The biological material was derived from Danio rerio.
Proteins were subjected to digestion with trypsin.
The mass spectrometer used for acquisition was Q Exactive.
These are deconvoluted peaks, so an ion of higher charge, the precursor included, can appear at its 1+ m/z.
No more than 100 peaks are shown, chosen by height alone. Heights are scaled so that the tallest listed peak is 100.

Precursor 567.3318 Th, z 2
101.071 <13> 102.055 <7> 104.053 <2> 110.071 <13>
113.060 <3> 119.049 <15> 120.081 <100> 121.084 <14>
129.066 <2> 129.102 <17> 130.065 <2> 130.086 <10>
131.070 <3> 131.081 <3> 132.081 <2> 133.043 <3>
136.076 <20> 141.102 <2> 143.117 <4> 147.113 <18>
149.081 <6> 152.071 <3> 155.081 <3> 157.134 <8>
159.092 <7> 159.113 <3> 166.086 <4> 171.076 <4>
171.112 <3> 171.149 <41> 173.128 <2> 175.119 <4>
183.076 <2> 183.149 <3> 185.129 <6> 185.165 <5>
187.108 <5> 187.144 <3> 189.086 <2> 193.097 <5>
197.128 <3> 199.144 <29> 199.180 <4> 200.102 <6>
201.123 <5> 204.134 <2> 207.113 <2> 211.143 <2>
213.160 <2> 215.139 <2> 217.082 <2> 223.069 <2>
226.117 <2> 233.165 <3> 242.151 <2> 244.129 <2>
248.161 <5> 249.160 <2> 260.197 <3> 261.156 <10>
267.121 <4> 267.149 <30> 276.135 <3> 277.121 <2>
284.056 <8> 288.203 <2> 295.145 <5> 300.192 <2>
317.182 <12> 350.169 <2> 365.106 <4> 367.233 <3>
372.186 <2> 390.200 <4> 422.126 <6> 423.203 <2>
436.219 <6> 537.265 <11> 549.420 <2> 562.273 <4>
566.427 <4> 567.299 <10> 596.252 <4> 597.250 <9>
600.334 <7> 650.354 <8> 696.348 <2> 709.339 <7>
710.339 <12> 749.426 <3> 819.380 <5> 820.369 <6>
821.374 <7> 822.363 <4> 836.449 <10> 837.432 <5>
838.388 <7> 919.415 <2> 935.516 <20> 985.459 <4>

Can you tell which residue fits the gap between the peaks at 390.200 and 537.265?
The residue matching the gap of 147.065 is phenylalanine (F), residue mass 147.068.

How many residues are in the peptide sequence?
A total of 10 residues.

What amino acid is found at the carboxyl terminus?
Lysine [K].

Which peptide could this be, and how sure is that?
VVVSVIFENK 0.99

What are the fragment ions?
147.11 (y1); 261.16 (y2); 390.20 (y3); 537.27 (y4); 650.35 (y5); 749.43 (y6); 836.45 (y7); 935.52 (y8); 199.14 (b2); 129.10 (y1-H2O); 130.09 (y1-NH3); 244.13 (y2-NH3); 372.19 (y3-H2O); 367.23 (b4-H2O); 171.15 (a2); 300.19 (int(SVI)); 102.06 (immonium E); 120.08 (immonium F); 121.08 (immonium F M+1)

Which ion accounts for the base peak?
Ion immonium F is the peak at m/z 120.081: the immonium ion of phenylalanine.